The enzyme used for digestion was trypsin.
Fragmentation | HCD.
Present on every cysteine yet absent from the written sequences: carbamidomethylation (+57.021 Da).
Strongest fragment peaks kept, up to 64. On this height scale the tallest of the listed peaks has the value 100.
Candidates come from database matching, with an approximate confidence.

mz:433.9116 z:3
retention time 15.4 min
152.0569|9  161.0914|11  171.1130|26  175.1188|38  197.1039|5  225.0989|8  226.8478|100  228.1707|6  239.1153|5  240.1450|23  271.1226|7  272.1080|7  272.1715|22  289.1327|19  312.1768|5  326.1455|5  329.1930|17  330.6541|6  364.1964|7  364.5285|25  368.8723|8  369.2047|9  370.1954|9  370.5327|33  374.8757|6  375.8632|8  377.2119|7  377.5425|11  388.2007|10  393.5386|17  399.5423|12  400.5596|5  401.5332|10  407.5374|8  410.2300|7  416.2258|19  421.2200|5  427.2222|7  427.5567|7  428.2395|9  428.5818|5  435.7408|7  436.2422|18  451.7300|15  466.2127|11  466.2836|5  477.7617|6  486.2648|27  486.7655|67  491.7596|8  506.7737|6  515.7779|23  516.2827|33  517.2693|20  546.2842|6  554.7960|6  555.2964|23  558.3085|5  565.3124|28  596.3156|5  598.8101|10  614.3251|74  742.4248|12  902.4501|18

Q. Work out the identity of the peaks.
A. 171.1130 (b(2)), 175.1188 (y(1)), 329.1930 (y(3)), 377.2119 (y(10)+++), 388.2007 (int VKC), 410.2300 (y(11)+++), 416.2258 (y(4)), 428.2395 (prec-NH3+++), 451.7300 (y(8)++), 477.7617 (b(9)-NH3++), 486.2648 (b(9)++), 506.7737 (y(9)-H2O++), 515.7779 (y(9)++), 517.2693 (y(5)), 554.7960 (b(11)-NH3++), 558.3085 (b(5)), 565.3124 (y(10)++), 596.3156 (y(6)-H2O), 614.3251 (y(6)), 742.4248 (y(7)), 902.4501 (y(8))

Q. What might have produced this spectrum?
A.
#1 AVVKCKPTSPGR - high